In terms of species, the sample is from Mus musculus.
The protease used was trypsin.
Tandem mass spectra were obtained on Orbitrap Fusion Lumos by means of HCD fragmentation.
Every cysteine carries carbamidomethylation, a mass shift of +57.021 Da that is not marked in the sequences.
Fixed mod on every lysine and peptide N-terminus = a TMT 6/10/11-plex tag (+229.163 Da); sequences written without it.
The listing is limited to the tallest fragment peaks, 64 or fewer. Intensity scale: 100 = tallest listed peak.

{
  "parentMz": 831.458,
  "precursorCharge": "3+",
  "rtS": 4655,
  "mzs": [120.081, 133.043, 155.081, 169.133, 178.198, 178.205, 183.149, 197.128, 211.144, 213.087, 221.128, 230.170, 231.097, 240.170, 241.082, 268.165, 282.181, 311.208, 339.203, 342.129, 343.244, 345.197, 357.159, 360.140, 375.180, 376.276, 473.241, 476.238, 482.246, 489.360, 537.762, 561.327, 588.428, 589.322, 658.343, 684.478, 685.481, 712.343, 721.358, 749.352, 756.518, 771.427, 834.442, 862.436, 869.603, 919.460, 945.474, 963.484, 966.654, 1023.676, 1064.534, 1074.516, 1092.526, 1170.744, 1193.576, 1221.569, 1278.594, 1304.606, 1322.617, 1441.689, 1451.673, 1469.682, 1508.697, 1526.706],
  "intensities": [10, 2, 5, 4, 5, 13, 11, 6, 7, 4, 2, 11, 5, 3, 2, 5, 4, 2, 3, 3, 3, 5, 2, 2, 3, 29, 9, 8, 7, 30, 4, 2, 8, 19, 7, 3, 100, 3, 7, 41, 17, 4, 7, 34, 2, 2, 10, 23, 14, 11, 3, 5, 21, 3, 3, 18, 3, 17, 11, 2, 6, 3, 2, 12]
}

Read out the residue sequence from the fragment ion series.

The precursor, m/z 831.458 with charge state 3+, has neutral mass 2491.352 Da.

y ladder as read from the C-terminus, with water plus a proton (19.018) as the base:
y1 376.276: +357.258 = K(+229.16)
y2 489.360: +113.084 = L/I
y3 588.428: +99.068 = V
y4 685.481: +97.053 = P
y5 756.518: +71.037 = A
y6 869.603: +113.085 = L/I
y7 966.654: +97.051 = P
y8 1023.676: +57.022 = G
y9 1170.744: +147.068 = F
What remains between the final y ion and the whole peptide (MH+)? 1321.62 = an unread stretch

Start at 1.007 (a proton) and follow the b series from the N-terminus:
b1 345.197: +344.190 = D with the terminal +229.16
b2 476.238: +131.041 = M
b3 589.322: +113.084 = L/I
b4 749.352: +160.030 = C(+57.02)
b5 862.436: +113.084 = L/I
b6 963.484: +101.048 = T
b7 1092.526: +129.042 = E
b8 1221.569: +129.043 = E
b9 1322.617: +101.048 = T
b10 1469.682: +147.065 = F
b11 1526.706: +57.024 = G

matched_peptide = DMLCITEETFGPLAPVIK; calculated_mass = 2491.347 Da. The steps do not tell L from I, so the letters chosen there are not shown by the ladders.

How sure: 99%
What each peak is:
685.48: y4+
749.35: b4+
862.44: b5+
489.36: y2+
376.28: y1+
963.48: b6+
1092.53: b7+
589.32: b3+
1221.57: b8+
1304.61: b9-H2O+
756.52: y5+
966.65: y7+
1526.71: b11+
230.17: intact tag
1322.62: b9+
183.15: internal PL-CO
1023.68: y8+
120.08: imm. F
945.47: b6-H2O+
588.43: y3+
476.24: b2+
211.14: internal PL
721.36: a4+
834.44: a5+
197.13: internal PV
1451.67: b10-H2O+
268.17: internal GPL
1074.52: b7-H2O+
345.20: b1+
231.10: internal TE
155.08: internal GP
169.13: internal PV-CO
282.18: internal PLA
213.09: internal TE-H2O
343.24: y4++
1064.53: a7+
342.13: internal TEE-H2O
1170.74: y9+
1469.68: b10+
1193.58: a8+
339.20: internal GPLA
1508.70: b11-H2O+
360.14: internal TEE
561.33: a3+
133.04: imm. C(cam)
1441.69: a10+
869.60: y6+